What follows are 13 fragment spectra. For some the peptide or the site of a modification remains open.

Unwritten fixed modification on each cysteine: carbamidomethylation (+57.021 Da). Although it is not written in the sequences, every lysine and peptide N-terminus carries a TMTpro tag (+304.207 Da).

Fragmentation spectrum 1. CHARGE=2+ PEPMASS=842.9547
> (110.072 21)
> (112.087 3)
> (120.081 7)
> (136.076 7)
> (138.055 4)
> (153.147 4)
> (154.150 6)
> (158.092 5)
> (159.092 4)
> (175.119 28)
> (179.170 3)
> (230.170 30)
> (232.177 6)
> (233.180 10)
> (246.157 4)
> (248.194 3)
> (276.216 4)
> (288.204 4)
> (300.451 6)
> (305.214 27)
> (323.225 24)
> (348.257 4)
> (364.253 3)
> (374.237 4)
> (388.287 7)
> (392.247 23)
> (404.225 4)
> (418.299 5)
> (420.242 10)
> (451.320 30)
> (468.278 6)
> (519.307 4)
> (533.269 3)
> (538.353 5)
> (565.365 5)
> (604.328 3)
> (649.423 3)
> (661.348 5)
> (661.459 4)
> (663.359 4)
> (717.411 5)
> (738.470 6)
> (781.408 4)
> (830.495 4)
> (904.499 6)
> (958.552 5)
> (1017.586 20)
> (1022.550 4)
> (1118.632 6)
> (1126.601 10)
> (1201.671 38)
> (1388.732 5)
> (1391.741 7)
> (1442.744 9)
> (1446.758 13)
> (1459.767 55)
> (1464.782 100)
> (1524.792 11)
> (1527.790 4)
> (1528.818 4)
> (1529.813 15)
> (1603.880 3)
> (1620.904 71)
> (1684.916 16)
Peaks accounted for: 175.119 y1, 288.204 y2, 663.359 y6, 904.499 y8, 1017.586 y9, 1118.632 y10, 420.242 b1, 781.408 b4, 1022.550 b6, 158.092 y1-NH3, 1201.671 y11-CH4SO, 604.328 b3-CH4SO, 717.411 b4-CH4SO, 830.495 b5-CH4SO, 958.552 b6-CH4SO, 392.247 a1, 112.087 R-NH3 immonium, 120.081 F immonium, 305.214 whole tag
Candidate: DM[Oxidation]TILQFGNGIR
Reliability: near certain, 99%

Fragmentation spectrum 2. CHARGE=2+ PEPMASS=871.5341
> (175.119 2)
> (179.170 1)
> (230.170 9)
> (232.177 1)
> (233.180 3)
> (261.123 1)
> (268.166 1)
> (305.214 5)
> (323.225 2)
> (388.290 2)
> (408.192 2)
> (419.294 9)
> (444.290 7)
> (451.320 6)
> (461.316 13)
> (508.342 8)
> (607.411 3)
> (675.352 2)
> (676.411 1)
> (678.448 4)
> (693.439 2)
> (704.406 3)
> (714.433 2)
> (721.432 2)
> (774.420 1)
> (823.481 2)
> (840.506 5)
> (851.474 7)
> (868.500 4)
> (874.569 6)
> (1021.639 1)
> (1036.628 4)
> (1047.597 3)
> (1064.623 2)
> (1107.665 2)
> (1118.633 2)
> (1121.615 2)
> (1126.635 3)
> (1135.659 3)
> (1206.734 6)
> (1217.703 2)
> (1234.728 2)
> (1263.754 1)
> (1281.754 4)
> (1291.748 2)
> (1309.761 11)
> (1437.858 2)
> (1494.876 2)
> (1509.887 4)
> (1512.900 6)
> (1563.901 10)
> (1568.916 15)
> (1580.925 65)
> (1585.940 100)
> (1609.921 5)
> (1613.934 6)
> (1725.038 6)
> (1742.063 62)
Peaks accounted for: 451.320 y1, 508.342 y2, 607.411 y3, 678.448 y4, 874.569 y6, 1021.639 y7, 1281.754 y9, 461.316 b1, 721.432 b3, 868.500 b4, 1064.623 b6, 1135.659 b7, 1234.728 b8, 1291.748 b9, 704.406 b3-NH3, 851.474 b4-NH3, 1047.597 b6-NH3, 1118.633 b7-NH3, 1217.703 b8-NH3, 693.439 a3, 840.506 a4, 1036.628 a6, 1107.665 a7, 1206.734 a8, 1263.754 a9, 1742.063 prec, 305.214 whole tag
Candidate: RPYFPVAVGK
Reliability: near certain, 99%

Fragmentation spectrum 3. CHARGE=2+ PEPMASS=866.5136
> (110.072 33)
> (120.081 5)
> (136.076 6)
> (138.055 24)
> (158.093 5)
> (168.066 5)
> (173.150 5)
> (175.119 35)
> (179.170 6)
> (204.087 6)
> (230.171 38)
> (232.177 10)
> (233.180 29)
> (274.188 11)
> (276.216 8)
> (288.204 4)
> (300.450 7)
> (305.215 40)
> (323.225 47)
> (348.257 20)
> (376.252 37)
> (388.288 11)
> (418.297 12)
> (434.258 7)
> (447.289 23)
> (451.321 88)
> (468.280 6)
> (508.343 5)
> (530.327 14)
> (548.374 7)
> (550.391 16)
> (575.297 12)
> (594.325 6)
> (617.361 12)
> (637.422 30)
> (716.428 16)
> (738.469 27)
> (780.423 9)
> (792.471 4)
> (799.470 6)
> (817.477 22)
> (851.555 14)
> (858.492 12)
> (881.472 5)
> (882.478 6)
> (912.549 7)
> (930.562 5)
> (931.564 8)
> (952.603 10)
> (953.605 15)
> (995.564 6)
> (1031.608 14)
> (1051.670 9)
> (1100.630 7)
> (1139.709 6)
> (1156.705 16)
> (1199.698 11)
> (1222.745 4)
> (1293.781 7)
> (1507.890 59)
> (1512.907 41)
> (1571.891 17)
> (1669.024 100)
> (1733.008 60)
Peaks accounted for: 451.321 y1, 550.391 y2, 637.422 y3, 738.469 y4, 851.555 y5, 952.603 y6, 1051.670 y7, 376.252 b1, 447.289 b2, 594.325 b3, 780.423 b5, 881.472 b6, 530.327 b3-CH4SO, 617.361 b4-CH4SO, 716.428 b5-CH4SO, 817.477 b6-CH4SO, 930.562 b7-CH4SO, 1031.608 b8-CH4SO, 348.257 a1, 305.215 whole tag
Candidate: AAM[Oxidation]SVTLTSVK
Reliability: near certain, 99%

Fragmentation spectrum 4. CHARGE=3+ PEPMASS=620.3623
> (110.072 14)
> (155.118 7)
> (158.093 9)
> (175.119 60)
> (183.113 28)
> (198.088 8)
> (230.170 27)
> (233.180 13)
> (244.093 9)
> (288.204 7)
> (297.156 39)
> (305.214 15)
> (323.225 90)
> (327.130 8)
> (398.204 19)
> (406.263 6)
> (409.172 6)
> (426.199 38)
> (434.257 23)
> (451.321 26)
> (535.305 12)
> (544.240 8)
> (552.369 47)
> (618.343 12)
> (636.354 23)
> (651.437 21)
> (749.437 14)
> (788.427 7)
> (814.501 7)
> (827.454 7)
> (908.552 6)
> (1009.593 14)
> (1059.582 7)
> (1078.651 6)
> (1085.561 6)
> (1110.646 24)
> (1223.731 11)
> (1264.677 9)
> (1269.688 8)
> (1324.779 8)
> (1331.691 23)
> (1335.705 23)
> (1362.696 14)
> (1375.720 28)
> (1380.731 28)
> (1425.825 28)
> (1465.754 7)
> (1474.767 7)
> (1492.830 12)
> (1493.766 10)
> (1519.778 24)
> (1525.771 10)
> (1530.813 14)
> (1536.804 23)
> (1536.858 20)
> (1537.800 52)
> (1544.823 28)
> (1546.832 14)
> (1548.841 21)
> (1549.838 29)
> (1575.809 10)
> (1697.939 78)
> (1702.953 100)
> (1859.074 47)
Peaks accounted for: 451.321 y1, 552.369 y2, 1324.779 y9, 1425.825 y10, 434.257 b1, 535.305 b2, 788.427 b4-H2O, 406.263 a1, 1859.074 prec, 305.214 whole tag
Candidate: ETDRVSITTTK
Reliability: very likely, 90%

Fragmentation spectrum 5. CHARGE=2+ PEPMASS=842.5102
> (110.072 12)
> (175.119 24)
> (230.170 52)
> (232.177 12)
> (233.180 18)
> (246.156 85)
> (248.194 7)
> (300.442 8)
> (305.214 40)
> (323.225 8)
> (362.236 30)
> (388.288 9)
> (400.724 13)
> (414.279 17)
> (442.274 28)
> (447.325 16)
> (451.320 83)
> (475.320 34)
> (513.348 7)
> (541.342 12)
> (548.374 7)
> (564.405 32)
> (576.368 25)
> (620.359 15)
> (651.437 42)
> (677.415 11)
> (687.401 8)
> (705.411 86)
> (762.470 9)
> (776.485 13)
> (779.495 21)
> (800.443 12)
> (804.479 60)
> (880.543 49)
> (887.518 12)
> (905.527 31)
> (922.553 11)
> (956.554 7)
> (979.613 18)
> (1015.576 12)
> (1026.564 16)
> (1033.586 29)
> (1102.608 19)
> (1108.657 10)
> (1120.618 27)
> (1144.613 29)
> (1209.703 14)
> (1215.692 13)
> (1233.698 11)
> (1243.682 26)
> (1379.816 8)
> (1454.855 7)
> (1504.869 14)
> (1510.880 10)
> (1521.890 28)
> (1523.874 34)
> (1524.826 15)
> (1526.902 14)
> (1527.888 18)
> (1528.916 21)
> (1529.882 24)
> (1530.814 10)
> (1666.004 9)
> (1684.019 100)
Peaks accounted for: 451.320 y1, 564.405 y2, 651.437 y3, 779.495 y4, 880.543 y5, 979.613 y6, 1108.657 y7, 1209.703 y8, 362.236 b1, 475.320 b2, 576.368 b3, 705.411 b4, 804.479 b5, 905.527 b6, 1033.586 b7, 1120.618 b8, 1233.698 b9, 762.470 y4-NH3, 687.401 b4-H2O, 887.518 b6-H2O, 1015.576 b7-H2O, 1102.608 b8-H2O, 1215.692 b9-H2O, 447.325 a2, 548.374 a3, 677.415 a4, 776.485 a5, 1684.019 prec, 305.214 whole tag
Candidate: GLTEVTQSLK
Reliability: near certain, 99%

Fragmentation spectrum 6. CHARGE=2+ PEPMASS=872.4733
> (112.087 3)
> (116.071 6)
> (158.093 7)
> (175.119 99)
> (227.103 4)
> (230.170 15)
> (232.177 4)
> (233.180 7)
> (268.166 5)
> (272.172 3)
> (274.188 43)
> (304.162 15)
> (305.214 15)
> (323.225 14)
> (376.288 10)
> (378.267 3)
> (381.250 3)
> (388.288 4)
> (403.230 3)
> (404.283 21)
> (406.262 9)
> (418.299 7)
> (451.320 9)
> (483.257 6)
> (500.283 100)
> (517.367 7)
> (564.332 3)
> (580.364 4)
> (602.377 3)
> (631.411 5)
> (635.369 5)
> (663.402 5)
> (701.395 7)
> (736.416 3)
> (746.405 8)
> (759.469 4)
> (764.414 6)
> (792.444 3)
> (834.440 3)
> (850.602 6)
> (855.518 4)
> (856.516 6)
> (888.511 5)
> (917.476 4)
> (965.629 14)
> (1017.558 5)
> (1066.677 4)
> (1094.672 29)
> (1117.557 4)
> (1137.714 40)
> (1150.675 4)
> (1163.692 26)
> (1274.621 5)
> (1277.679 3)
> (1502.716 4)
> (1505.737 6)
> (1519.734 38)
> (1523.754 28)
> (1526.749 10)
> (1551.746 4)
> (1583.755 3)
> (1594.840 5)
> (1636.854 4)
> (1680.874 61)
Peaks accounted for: 451.320 y1, 580.364 y2, 404.283 b1, 517.367 b2, 631.411 b3, 759.469 b4, 888.511 b5, 1017.558 b6, 663.402 y3-CH4SO, 792.444 y4-CH4SO, 376.288 a1, 305.214 whole tag
Candidate: VLNQEEM[Oxidation]EK
Reliability: very likely, 90%

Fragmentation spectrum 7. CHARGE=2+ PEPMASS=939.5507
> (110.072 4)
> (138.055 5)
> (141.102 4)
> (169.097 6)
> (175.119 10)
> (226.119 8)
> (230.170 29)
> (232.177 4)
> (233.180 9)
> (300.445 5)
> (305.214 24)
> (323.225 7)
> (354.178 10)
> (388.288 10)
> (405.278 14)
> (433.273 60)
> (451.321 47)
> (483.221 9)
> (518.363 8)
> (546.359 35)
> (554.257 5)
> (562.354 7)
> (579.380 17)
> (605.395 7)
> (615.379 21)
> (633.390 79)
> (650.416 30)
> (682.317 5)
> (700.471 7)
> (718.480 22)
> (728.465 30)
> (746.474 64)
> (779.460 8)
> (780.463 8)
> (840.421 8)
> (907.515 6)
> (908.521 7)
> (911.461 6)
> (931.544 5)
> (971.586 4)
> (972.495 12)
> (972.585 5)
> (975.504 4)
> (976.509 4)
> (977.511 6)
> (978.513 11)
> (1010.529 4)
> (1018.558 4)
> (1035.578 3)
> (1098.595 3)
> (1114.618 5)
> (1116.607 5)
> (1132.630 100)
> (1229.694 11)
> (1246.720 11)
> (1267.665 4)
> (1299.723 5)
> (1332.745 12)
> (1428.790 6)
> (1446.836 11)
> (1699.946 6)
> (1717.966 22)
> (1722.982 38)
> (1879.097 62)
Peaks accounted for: 451.321 y1, 579.380 y2, 650.416 y3, 779.460 y4, 907.515 y5, 1035.578 y6, 1132.630 y7, 1332.745 y9, 433.273 b1, 546.359 b2, 633.390 b3, 746.474 b4, 971.586 b6, 1299.723 b9, 562.354 y2-NH3, 1018.558 y6-NH3, 1114.618 y7-H2O, 615.379 b3-H2O, 728.465 b4-H2O, 405.278 a1, 518.363 a2, 605.395 a3, 718.480 a4, 226.119 int. PQ, 354.178 int. PQQ, 483.221 int. PQQE, 554.257 int. PQQEA, 682.317 int. PQQEAQ, 305.214 whole tag, 780.463 y4 isotope, 908.521 y5 isotope
Candidate: QLSLPQQEAQK
Reliability: near certain, 99%

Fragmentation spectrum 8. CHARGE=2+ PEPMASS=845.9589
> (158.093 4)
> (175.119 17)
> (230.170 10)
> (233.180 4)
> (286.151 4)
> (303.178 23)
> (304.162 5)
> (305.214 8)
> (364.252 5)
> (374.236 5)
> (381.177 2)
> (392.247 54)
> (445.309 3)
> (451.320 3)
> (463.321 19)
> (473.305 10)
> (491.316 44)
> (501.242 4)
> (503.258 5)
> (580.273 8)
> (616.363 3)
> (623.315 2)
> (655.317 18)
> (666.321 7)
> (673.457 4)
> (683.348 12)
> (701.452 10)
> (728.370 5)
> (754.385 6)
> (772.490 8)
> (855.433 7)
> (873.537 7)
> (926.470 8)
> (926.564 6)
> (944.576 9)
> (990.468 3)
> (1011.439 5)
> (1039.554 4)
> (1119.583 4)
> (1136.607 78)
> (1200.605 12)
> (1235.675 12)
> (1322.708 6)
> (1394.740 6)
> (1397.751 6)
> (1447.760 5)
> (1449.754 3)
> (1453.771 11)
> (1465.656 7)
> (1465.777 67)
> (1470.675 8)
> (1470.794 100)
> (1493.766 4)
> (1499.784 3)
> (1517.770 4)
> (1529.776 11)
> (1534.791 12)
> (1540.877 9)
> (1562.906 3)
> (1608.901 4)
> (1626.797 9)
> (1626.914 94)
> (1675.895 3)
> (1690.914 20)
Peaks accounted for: 175.119 y1, 303.178 y2, 503.258 y4, 990.468 y9, 1200.605 y11, 392.247 b1, 491.316 b2, 701.452 b4, 772.490 b5, 873.537 b6, 944.576 b7, 158.093 y1-NH3, 286.151 y2-NH3, 683.348 y6-CH4SO, 754.385 y7-CH4SO, 855.433 y8-CH4SO, 926.470 y9-CH4SO, 1039.554 y10-CH4SO, 1136.607 y11-CH4SO, 1235.675 y12-CH4SO, 473.305 b2-H2O, 926.564 b7-H2O, 1499.784 b12-NH3, 364.252 a1, 463.321 a2, 673.457 a4, 1690.914 prec, 305.214 whole tag
Candidate: SVPLATAPM[Oxidation]AEQR
Reliability: near certain, 99%

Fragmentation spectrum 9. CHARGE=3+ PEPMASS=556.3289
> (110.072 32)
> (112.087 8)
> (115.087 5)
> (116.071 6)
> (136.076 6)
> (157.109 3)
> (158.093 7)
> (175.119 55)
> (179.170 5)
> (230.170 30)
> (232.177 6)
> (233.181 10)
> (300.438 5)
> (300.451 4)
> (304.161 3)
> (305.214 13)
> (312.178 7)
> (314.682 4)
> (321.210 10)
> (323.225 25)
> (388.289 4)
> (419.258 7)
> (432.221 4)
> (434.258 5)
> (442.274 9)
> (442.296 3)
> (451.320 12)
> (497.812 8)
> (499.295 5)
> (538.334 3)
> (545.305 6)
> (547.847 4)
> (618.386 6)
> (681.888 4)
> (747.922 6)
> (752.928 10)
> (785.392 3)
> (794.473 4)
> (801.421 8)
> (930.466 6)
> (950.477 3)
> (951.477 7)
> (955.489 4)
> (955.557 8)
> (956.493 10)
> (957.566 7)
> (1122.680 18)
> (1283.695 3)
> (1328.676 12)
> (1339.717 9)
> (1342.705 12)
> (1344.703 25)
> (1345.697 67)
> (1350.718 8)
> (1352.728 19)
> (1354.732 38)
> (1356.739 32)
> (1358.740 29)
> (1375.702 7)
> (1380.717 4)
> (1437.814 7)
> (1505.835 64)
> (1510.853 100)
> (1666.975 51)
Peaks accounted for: 175.119 y1, 304.161 y2, 432.221 y3, 545.305 y4, 801.421 y6, 930.466 y7, 497.812 b3++, 1122.680 b4, 618.386 b5++, 157.109 y1-H2O, 158.093 y1-NH3, 1666.975 prec, 112.087 R-NH3 immonium, 305.214 whole tag
Candidate: KEQQLQER
Reliability: very likely, 90%

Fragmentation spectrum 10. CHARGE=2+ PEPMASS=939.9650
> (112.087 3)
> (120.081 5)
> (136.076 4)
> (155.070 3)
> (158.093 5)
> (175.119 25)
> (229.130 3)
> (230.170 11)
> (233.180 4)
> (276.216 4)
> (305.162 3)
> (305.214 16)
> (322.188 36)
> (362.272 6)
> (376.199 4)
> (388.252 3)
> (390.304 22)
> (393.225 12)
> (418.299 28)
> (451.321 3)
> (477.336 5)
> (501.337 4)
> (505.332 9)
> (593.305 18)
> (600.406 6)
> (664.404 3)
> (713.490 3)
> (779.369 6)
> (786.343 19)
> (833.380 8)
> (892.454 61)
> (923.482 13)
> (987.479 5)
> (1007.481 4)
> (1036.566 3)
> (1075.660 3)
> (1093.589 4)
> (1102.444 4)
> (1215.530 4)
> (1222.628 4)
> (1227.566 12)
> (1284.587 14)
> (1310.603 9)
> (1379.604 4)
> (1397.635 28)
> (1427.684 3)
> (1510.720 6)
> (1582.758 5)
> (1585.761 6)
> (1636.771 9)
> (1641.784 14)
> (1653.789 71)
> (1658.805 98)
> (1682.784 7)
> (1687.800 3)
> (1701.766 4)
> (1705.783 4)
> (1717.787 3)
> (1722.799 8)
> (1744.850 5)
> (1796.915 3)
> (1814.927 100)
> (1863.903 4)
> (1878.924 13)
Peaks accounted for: 175.119 y1, 322.188 y2, 786.343 y6, 1102.444 y10, 1215.530 y11, 1427.684 y13, 664.404 b3, 1093.589 b8, 158.093 y1-NH3, 305.162 y2-NH3, 501.337 b2-CH4SO, 600.406 b3-CH4SO, 713.490 b4-CH4SO, 1878.924 prec, 112.087 R-NH3 immonium, 120.081 F immonium, 136.076 Y immonium, 305.214 whole tag
Candidate: M[Oxidation]LVISGGDGYEDFR
Reliability: very likely, 90%

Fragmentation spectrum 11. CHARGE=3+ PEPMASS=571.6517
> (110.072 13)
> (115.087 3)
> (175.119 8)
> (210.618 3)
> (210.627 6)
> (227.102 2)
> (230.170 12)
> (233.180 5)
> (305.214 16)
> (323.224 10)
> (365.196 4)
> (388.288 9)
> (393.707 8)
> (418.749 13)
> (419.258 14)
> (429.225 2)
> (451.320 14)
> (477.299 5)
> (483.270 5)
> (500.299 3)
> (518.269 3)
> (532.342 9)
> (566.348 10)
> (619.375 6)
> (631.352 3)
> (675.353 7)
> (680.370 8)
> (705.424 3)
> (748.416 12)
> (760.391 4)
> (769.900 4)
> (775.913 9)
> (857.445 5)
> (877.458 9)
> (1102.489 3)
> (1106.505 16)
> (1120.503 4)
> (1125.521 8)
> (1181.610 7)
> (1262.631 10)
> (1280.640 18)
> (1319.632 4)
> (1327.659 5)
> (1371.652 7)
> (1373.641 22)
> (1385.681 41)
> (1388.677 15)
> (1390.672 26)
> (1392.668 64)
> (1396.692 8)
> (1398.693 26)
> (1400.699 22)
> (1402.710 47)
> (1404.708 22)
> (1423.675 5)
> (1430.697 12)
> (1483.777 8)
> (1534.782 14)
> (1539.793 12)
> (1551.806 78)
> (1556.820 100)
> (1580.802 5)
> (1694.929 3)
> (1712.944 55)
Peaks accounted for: 451.320 y1, 566.348 y2, 418.749 y4++, 483.270 y5++, 1181.610 y7, 419.258 b1, 532.342 b2, 619.375 b3, 748.416 b4, 877.458 b5, 1262.631 b8, 705.424 y3-NH3, 1712.944 prec, 305.214 whole tag
Candidate: NLSEENRDK
Reliability: very likely, 90%

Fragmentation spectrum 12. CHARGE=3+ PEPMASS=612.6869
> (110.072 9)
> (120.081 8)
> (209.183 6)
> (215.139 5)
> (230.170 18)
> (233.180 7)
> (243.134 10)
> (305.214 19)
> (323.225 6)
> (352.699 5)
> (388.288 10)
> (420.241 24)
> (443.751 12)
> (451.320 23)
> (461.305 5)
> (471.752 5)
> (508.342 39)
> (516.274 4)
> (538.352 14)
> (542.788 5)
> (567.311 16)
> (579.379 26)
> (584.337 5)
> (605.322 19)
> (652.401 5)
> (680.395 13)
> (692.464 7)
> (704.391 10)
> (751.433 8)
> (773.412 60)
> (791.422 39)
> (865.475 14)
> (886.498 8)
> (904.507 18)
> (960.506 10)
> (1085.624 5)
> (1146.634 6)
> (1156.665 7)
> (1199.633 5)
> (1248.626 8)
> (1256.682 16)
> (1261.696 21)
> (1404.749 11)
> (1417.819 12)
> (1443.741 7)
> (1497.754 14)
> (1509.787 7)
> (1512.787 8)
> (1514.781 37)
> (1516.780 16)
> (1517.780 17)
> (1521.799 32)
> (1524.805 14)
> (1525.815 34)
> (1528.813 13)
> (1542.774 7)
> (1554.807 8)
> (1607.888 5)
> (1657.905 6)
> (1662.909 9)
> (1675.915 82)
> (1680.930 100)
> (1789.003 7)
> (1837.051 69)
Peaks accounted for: 451.320 y1, 579.379 y2, 751.433 y4, 1261.696 y9, 1417.819 y11, 1085.624 b8, 305.214 whole tag
Candidate: NGVLPQATGDQK
Reliability: likely, 65%
Other candidates: WNPPLRDGGSK isolated at M+1 (long shot, 10%); none of these (long shot, 25%)
Different peptides fit this precursor.

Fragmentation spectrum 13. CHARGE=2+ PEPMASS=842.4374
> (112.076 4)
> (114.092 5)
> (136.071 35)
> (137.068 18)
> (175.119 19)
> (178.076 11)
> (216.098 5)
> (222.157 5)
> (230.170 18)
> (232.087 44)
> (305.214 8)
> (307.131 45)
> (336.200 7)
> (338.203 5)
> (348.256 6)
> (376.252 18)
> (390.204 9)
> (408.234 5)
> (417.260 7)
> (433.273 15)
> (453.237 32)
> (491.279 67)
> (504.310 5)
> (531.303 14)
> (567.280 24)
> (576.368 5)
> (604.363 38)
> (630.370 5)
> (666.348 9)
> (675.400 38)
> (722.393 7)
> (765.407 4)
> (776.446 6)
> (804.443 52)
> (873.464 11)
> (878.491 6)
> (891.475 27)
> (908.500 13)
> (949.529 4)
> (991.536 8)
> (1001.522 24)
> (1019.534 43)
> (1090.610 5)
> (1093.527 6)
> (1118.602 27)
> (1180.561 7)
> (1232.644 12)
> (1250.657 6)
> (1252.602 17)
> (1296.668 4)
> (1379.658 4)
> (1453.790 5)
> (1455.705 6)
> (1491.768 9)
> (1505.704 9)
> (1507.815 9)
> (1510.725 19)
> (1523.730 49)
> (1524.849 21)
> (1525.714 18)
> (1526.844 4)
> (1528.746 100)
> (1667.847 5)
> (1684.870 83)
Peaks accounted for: 175.119 y1, 1093.527 y10, 1180.561 y11, 433.273 b1, 504.310 b2, 765.407 b5, 878.491 b6, 949.529 b7, 1019.534 b8-NH3, 305.214 whole tag
Candidate: QASSSLASMNVER
Reliability: very likely, 90%

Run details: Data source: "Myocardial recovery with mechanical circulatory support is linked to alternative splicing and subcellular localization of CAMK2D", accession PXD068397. The sample material stems from Homo sapiens. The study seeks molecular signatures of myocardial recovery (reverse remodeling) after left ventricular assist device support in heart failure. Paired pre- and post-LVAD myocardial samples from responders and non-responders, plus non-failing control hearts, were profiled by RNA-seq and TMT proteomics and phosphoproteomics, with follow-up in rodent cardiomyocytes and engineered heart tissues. Cleavage enzyme: trypsin. Source instrument: Q Exactive HF-X. Fragment peaks have been charge-reduced to 1+ wherever their charge could be determined.